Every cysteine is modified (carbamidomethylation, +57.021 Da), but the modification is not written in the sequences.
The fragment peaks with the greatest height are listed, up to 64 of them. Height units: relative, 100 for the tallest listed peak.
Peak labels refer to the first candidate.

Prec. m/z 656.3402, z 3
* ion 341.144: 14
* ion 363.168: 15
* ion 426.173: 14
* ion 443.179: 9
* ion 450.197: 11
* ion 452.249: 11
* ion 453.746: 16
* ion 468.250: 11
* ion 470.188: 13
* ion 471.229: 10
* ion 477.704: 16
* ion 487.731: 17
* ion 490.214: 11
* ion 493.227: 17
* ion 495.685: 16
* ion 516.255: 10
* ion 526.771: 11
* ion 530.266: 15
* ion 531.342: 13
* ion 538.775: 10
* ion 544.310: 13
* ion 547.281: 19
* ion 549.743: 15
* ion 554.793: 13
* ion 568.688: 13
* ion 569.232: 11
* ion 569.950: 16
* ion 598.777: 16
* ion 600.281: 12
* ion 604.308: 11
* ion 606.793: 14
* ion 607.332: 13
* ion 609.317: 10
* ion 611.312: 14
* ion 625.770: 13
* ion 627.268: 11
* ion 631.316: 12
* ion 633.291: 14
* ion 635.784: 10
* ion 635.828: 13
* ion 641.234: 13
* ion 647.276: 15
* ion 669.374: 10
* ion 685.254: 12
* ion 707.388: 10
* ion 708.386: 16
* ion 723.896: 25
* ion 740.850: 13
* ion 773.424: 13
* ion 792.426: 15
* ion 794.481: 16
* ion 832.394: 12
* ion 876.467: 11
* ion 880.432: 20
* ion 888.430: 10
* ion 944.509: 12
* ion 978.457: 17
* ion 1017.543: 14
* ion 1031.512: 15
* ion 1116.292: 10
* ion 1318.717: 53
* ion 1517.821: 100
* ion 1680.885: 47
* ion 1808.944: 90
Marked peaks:
707.388 y6
1318.717 y12
723.896 y13^2 +Q
1517.821 y14 +A
1680.885 y15 +Y
876.467 y16^2 +A
1808.944 y17 +G
450.197 b5
740.850 b15^2
888.430 b18-NH3^2
363.168 int. YAQ
Top hit: SAGAYAQLVGRDAGYAQIR (strong, 90%)
PTMs: none
Chemical formula: C85H135N27O27
Calculated mass: 1966.0021 Da
Precursor error: -1.7 ppm
Explained intensity: 35%
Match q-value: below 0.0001
Protein match: Large ribosomal subunit protein uL2 (rplB, B8H4D7)
Residues: 157-175
Protein's organism: Caulobacter vibrioides
Measured neutral mass: 1965.999 Da
Order taken from the database: S1-A2, L8-A13, G14-Y15, A16-R19

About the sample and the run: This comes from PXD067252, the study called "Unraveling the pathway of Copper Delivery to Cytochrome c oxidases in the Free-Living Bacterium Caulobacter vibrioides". Sample species: Caulobacter vibrioides NA1000. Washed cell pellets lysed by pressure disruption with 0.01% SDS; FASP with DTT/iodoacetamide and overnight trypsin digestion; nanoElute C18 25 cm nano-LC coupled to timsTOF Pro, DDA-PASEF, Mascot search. The sample: strain: NA1000; material: whole cells. enzyme=trypsin. Spectra were acquired on timsTOF Pro.